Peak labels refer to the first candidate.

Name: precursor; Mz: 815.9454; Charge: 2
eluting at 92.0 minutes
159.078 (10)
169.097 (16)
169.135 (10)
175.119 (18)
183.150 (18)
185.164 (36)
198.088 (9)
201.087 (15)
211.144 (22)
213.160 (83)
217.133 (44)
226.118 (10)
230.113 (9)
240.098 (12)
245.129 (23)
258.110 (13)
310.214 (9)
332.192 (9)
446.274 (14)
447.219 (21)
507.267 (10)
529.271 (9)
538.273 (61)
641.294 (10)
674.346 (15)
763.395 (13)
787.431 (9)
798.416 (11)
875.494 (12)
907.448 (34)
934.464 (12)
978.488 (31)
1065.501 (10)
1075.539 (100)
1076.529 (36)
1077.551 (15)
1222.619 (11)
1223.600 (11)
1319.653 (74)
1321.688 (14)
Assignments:
169.097: internal-PA
175.119: y1
185.164: a2
213.160: b2
217.133: internal-PF-CO
226.118: internal-PAG
245.129: internal-PF
446.274: y4
529.271: y11-H2O++
538.273: y11++
763.395: y7
907.448: y9
978.488: y10
1075.539: y11
1222.619: y12
1319.653: y13
Call: IVVPFPAGSTTDTVAR [99%]
Modified residues: none
Formula: C73H119N19O23
Monoisotopic mass: 1629.8726 Da
Error: +2.2 ppm
Share of listed intensity explained: 64%
Bonds covered: 9 of 15
Source protein: Extra-cytoplasmic solute receptor UPF0065 (bug, Q1LDE5)
Organism: Cupriavidus metallidurans
Stretches of unproven order: I1-V2, G8-S9, T10-D12, T13-A15

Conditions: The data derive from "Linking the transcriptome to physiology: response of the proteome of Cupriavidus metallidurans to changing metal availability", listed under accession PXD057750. Organism of origin: Cupriavidus metallidurans CH34. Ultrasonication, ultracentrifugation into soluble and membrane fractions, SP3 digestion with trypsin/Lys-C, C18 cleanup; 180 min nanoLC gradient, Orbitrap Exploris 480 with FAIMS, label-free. Proteins were digested with trypsin. Fragmentation: HCD; instrument: Orbitrap Exploris 480.